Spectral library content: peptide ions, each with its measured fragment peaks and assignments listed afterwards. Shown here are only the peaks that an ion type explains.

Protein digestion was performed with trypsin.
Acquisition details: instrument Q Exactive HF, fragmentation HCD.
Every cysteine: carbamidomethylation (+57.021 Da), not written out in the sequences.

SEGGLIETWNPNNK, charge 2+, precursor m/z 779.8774
129.102 20 y1-H2O+
147.113 9 y1+
159.092 5 imm(W)
189.087 28 a2+
199.071 6 b2-H2O+
212.103 9 internal-NP
217.081 26 b2+
228.134 17 internal-GGL
261.156 14 y2+
274.102 8 b3+
313.114 14 b4-H2O+
326.143 7 internal-NPN
331.124 25 b4+
357.178 6 internal-EGGL
375.199 6 y3+
416.214 31 a5+
426.198 26 b5-H2O+
444.209 24 b5+
454.240 6 y4-H2O+
455.225 20 y4-NH3+
472.251 100 y4+
539.282 7 b6-H2O+
569.268 11 y5-NH3+
586.294 32 y5+
772.373 21 y6+
873.422 37 y7+
984.453 12 y8-H2O+
1002.462 65 y8+
1098.526 5 y9-NH3+
1115.543 50 y9+
1228.633 6 y10+
1342.667 19 y12+
Posterior probability: 99%

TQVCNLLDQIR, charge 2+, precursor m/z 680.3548
158.092 16 y1-NH3+
175.119 87 y1+
212.103 15 b2-H2O+
230.113 100 b2+
329.182 11 b3+
416.262 25 y3+
531.289 26 y4+
644.373 33 y5+
757.464 16 y6+
871.500 38 y7+
1031.528 91 y8+
1130.599 90 y9+
Posterior probability: 99%